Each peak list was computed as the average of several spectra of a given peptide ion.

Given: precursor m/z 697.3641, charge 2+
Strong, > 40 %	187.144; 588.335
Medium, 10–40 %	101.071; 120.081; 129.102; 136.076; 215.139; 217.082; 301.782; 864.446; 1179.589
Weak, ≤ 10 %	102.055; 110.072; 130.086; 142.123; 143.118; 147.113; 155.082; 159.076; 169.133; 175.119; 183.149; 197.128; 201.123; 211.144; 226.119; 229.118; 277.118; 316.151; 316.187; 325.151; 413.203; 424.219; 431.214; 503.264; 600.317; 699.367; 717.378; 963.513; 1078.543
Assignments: 147.113 (y1 +K), 588.335 (y6), 717.378 (y7 +E), 864.446 (y8 +F), 963.513 (y9 +V), 1078.543 (y10 +D), 1179.589 (y11 +T), 215.139 (b2 +TI), 316.187 (b3 +T), 431.214 (b4 +D), 129.102 (y1-H2O), 130.086 (y1-NH3), 699.367 (y7-H2O), 197.128 (b2-H2O), 413.203 (b4-H2O), 187.144 (a2), 155.082 (internal PG), 201.123 (internal TV), 217.082 (internal TD), 277.118 (internal FE), 316.151 (internal TDV), 102.055 (imm(E)), 120.081 (imm(F))
ID: TITDVFEPGSTVK 99%
Intensity explained: 73%; Backbone bonds with an ion: 7 of 12; Residues whose order the peaks leave open: T1-I2, P8-V12

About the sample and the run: The material is from Escherichia coli. Fragmentation by HCD.